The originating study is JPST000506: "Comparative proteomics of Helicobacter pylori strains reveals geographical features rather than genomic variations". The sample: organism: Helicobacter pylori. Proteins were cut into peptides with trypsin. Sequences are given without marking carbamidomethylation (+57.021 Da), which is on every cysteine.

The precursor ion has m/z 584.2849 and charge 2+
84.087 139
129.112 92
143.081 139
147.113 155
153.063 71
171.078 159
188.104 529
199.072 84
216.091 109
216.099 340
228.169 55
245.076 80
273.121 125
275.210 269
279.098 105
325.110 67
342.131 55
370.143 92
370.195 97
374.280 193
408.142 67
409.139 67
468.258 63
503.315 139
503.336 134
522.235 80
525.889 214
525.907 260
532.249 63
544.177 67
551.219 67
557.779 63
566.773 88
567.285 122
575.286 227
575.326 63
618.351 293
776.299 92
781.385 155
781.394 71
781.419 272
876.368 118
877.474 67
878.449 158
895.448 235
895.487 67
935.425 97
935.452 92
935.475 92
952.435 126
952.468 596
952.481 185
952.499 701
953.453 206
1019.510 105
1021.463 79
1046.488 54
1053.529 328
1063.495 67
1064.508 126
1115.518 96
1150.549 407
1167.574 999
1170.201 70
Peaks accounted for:
ion	m/z
y1 +K	147.113
y2 +K	275.210
y3 +V	374.280
y4 +E	503.315
y5 +D	618.351
y6 +Y	781.419
y7 +N	895.448
y8 +G	952.468
y9 +T	1053.529
b2 +NT	216.099
b3 +G	273.121
b9	1021.463
y7-NH3	878.449
y8-NH3	935.452
b2-NH3	199.072
b4-NH3	370.143
b7-H2O	776.299
a2	188.104
precursor-H2O^2	575.286
precursor	1167.574
internal YDE	408.142
Putative peptide: NTGNYDEVKK (99%)
PTMs: none | Calculated mass: 1166.5568 Da | Precursor error: -1.3 ppm | Matched intensity: 50%